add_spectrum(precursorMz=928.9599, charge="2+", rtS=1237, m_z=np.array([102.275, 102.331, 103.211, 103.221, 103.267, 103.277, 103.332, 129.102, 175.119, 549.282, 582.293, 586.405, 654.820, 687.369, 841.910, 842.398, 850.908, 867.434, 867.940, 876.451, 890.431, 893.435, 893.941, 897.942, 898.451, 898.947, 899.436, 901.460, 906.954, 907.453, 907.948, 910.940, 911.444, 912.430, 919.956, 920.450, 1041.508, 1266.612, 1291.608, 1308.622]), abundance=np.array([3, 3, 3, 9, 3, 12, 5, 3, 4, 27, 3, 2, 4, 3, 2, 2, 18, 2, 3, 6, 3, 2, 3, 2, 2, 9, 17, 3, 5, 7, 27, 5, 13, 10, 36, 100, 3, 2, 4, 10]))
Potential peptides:
1. RPYRNETYLDLC(+71.04)SR (40%)
Precursor neutral mass: 1855.905 Da
What each peak is:
* 175.119 = y1+
* 549.282 = y4+
* 654.820 = b10++
* 687.369 = b5+
* 842.398 = y13-NH3++
* 850.908 = y13++
* 919.956 = precursor-H2O++
* 920.450 = precursor-NH3++
* 1041.508 = y8+
* 1291.608 = b10-NH3+
* 1308.622 = b10+

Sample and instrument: Derived from Akkermansia muciniphila ATCC BAA-835. Sample details: strain: MucT (ATCC BAA-835); material: cells; medium: basal medium; treatment: vehicle control; time: 21 h. Protease: trypsin. The mass spectrometer used was Orbitrap Exploris 480, with HCD as the fragmentation method.